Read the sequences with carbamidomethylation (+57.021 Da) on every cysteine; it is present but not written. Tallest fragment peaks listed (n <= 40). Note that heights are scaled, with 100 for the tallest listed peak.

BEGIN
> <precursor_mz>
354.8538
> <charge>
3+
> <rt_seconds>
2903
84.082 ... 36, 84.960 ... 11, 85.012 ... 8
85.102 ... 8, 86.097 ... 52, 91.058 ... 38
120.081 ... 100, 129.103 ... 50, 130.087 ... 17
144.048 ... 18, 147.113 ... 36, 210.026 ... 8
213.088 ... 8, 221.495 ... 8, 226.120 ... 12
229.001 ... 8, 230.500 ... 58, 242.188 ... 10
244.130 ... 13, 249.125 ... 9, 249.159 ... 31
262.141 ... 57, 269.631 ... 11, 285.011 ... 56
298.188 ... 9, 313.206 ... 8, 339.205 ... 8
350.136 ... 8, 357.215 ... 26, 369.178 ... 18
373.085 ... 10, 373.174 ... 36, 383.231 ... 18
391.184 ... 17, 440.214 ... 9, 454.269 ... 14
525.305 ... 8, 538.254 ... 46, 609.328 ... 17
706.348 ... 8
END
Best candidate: LKDPAFEDK
ID confidence: secure, 99%
Theoretical neutral mass: 1061.5393 Da | Precursor error: +0.2 ppm | Intensity explained: 60% | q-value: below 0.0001 | Stretches of unproven order: L1-K2
Identified fragments: K-17 immonium (84.082), L/I immonium (86.097), F immonium (120.081), y1-18 (129.103), y1-17 (130.087), y1 (147.113), internal-DP (213.088), b2 (242.188), y2-18 (244.130), y2 (262.141), y4^2+ (269.631), b3-18 (339.205), b3 (357.215), y3-18 (373.174), y3 (391.184), b4 (454.269), b5 (525.305), y4 (538.254), y6 (706.348)

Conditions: The peptides result from digestion with trypsin. The spectra were recorded on Q Exactive.